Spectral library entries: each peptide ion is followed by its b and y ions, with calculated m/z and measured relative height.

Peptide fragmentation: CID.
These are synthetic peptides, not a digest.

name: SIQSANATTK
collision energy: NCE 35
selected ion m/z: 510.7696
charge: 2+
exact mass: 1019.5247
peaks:
(201.123) 16 b2+
(248.160) 3 y2+
(329.182) 13 b3+
(349.208) 6 y3+
(410.712) 100 y8++
(416.214) 5 b4+
(420.245) 4 y4+
(467.254) 2 y9++
(487.251) 5 b5+
(534.288) 13 y5+
(601.294) 2 b6+
(605.325) 10 y6+
(672.331) 3 b7+
(692.357) 42 y7+
(773.379) 2 b8+
(820.416) 45 y8+
(874.427) 3 b9+
$$$$

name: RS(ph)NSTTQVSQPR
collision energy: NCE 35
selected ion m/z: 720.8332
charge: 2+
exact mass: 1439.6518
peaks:
(272.172) 90 y2+
(324.107) 68 b2+
(364.142) 2 b6++
(400.230) 26 y3+
(438.150) 10 b3+
(458.746) 1 y8++
(487.262) 100 y4+
(502.262) 4 y9++
(521.222) 4 b9++
(525.182) 9 b4+
(559.283) 2 y10++
(586.331) 62 y5+
(626.229) 11 b5+
(633.777) 4 b11++
(642.783) 20 y11++
(714.389) 18 y6+
(815.437) 54 y7+
(855.336) 29 b7+
(916.485) 52 y8+
(954.404) 71 b8+
(1003.517) 25 y9+
(1041.436) 10 b9+
(1117.560) 91 y10+
(1169.495) 75 b10+
(1266.547) 19 b11+
(1284.558) 12 y11+
$$$$

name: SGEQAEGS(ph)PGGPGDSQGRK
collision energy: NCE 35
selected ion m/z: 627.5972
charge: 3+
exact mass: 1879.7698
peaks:
(244.651) 2 y4++
(274.103) 13 b3+
(288.167) 7 y5++
(345.680) 3 y6++
(360.235) 1 y3+
(374.191) 2 y7++
(402.162) 11 b4+
(422.717) 6 y8++
(451.228) 6 y9++
(473.199) 16 b5+
(479.739) 2 y10++
(488.294) 2 y4+
(528.265) 68 y11++
(575.326) 7 y5+
(602.242) 21 b6+
(611.764) 7 y12++
(640.275) 20 y13++
(659.263) 2 b7+
(704.796) 40 y14++
(740.315) 100 y15++
(747.374) 12 y7+
(804.344) 5 y16++
(826.261) 4 b8+
(867.839) 2 b18++
(1055.523) 3 y11+
(1306.458) 1 b14+
$$$$

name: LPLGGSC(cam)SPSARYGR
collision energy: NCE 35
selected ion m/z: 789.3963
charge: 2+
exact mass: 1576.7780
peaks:
(232.140) 2 y2+
(324.228) 4 b3+
(381.250) 6 b4+
(395.204) 25 y3+
(403.717) 3 y7++
(438.271) 3 b5+
(447.233) 3 y8++
(525.303) 4 b6+
(527.248) 6 y9++
(551.305) 5 y4+
(570.764) 7 y10++
(592.298) 3 b12++
(599.275) 8 y11++
(622.342) 5 y5+
(627.786) 25 y12++
(673.830) 2 b13++
(684.328) 44 y13++
(685.334) 14 b7+
(702.340) 23 b14++
(709.374) 7 y6+
(732.854) 100 y14++
(772.366) 67 b8+
(806.427) 17 y7+
(893.459) 13 y8+
(956.451) 2 b10+
(1027.488) 3 b11+
(1053.489) 7 y9+
(1140.521) 3 y10+
(1183.589) 15 b12+
(1197.543) 4 y11+
(1254.564) 11 y12+
(1346.652) 3 b13+
(1367.648) 5 y13+
(1403.674) 15 b14+
$$$$

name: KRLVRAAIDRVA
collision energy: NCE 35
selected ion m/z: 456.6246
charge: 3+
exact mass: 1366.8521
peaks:
(327.232) 42 b5++
(345.224) 69 y3+
(362.751) 15 b6++
(398.287) 62 b3+
(436.259) 8 y8++
(460.251) 12 y4+
(485.793) 38 y9++
(512.325) 100 b9++
(542.335) 12 y10++
(573.336) 42 y5+
(590.375) 4 b10++
(620.386) 46 y11++
(639.909) 15 b11++
(644.373) 23 y6+
(715.410) 35 y7+
$$$$

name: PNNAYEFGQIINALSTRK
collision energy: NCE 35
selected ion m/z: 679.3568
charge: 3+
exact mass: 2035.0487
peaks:
(202.634) 2 y3++
(212.103) 5 b2+
(246.150) 1 y4++
(303.214) 4 y2+
(326.146) 12 b3+
(338.211) 1 y6++
(395.233) 5 y7++
(397.183) 7 b4+
(404.262) 3 y3+
(451.775) 11 y8++
(491.294) 30 y4+
(508.317) 8 y9++
(560.246) 16 b5+
(572.346) 9 y10++
(600.857) 22 y11++
(604.378) 31 y5+
(674.391) 7 y12++
(675.415) 1 y6+
(689.289) 4 b6+
(738.912) 44 y13++
(789.458) 40 y7+
(820.444) 100 y14++
(836.357) 5 b7+
(855.962) 40 y15++
(893.379) 2 b8+
(902.542) 26 y8+
(912.984) 91 y16++
(945.479) 26 b17++
(970.005) 26 y17++
(1015.626) 6 y9+
(1021.437) 9 b9+
(1134.521) 9 b10+
(1143.684) 2 y10+
(1200.706) 3 y11+
(1247.605) 2 b11+
$$$$

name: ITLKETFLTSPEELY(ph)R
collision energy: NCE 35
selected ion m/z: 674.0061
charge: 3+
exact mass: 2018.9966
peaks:
(215.139) 3 b2+
(328.223) 1 b3+
(343.708) 1 b6++
(395.163) 2 y5++
(417.242) 2 b7++
(418.149) 11 y2+
(443.689) 100 y6++
(456.318) 2 b4+
(473.784) 4 b8++
(487.205) 42 y7++
(524.308) 12 b9++
(531.233) 9 y3+
(537.729) 20 y8++
(567.824) 10 b10++
(585.361) 8 b5+
(594.271) 7 y9++
(616.350) 4 b11++
(660.275) 9 y4+
(667.805) 1 y10++
(680.872) 3 b12++
(686.408) 4 b6+
(718.329) 2 y11++
(745.393) 4 b13++
(782.850) 1 y12++
(789.318) 9 y5+
(801.935) 3 b14++
(833.477) 11 b7+
(846.898) 3 y13++
(886.371) 61 y6+
(903.440) 12 y14++
(923.450) 3 b15++
(946.561) 16 b8+
(953.964) 6 y15++
(973.403) 13 y7+
(1047.609) 12 b9+
(1074.450) 5 y8+
(1134.641) 17 b10+
$$$$

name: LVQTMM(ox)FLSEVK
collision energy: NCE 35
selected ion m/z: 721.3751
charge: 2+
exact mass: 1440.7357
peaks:
(213.160) 3 b2+
(246.181) 8 y2+
(341.218) 9 b3+
(375.224) 8 y3+
(435.225) 1 y7++
(442.266) 4 b4+
(462.256) 45 y4+
(500.746) 1 y8++
(551.270) 1 y9++
(573.307) 8 b5+
(575.340) 14 y5+
(615.299) 100 y10++
(664.833) 7 y11++
(867.410) 6 b7+
(869.444) 32 y7+
(980.494) 28 b8+
(1000.484) 18 y8+
(1067.526) 13 b9+
(1101.532) 47 y9+
(1196.569) 9 b10+
(1229.590) 23 y10+
(1295.637) 38 b11+
$$$$

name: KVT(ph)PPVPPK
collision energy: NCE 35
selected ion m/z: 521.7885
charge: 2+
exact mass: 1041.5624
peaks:
(228.171) 8 b2+
(244.166) 13 y2+
(253.622) 2 b4++
(302.149) 7 b5++
(317.700) 1 y6++
(341.218) 65 y3+
(351.683) 2 b6++
(400.209) 6 b7++
(408.207) 3 y7++
(409.185) 36 b3+
(440.287) 7 y4+
(448.736) 3 b8++
(457.741) 9 y8++
(506.237) 10 b4+
(537.340) 1 y5+
(634.392) 100 y6+
(702.359) 50 b6+
(799.411) 8 b7+
(815.406) 7 y7+
(896.464) 2 b8+
(914.475) 9 y8+
$$$$

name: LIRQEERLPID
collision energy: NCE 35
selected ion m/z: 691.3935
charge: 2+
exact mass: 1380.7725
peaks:
(227.175) 1 b2+
(247.129) 1 y2+
(344.182) 14 y3+
(383.277) 12 b3+
(457.266) 8 y4+
(463.264) 77 b7++
(511.335) 16 b4+
(519.806) 26 b8++
(568.333) 22 b9++
(578.309) 14 y9++
(613.367) 38 y5+
(624.875) 100 b10++
(634.852) 50 y10++
(640.378) 69 b5+
(742.409) 64 y6+
(769.420) 26 b6+
(871.452) 8 y7+
(925.521) 8 b7+
(999.511) 19 y8+
(1038.605) 2 b8+
$$$$

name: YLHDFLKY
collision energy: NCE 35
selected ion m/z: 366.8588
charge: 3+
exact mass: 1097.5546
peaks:
(182.081) 5 y1+
(207.610) 1 b3++
(265.124) 18 b4++
(277.155) 2 b2+
(285.668) 3 y4++
(310.176) 8 y2+
(338.658) 1 b5++
(343.181) 2 y5++
(411.711) 16 y6++
(414.214) 4 b3+
(423.260) 19 y3+
(459.248) 3 b7++
(468.253) 100 y7++
(529.241) 3 b4+
(570.329) 7 y4+
(685.356) 3 y5+
(789.393) 2 b6+
$$$$

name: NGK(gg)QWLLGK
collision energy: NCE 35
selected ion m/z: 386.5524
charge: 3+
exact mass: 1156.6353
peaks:
(147.113) 4 y1+
(159.113) 8 y3++
(172.072) 8 b2+
(204.134) 19 y2+
(207.608) 6 b3++
(215.655) 6 y4++
(271.638) 17 b4++
(308.694) 19 y5++
(317.218) 100 y3+
(364.677) 23 b5++
(372.724) 14 y6++
(414.210) 8 b3+
(421.219) 36 b6++
(430.302) 42 y4+
(477.761) 11 b7++
(493.793) 10 y7++
(506.272) 2 b8++
(522.303) 61 y8++
(542.268) 9 b4+
(616.382) 32 y5+
(728.347) 3 b5+
(744.440) 5 y6+
(841.432) 1 b6+
$$$$

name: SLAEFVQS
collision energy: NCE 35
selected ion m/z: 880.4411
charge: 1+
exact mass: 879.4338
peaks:
(333.177) 3 y3+
(401.203) 6 b4+
(480.245) 6 y4+
(548.271) 30 b5+
(609.288) 7 y5+
(647.340) 100 b6+
(680.325) 9 y6+
(775.398) 70 b7+
$$$$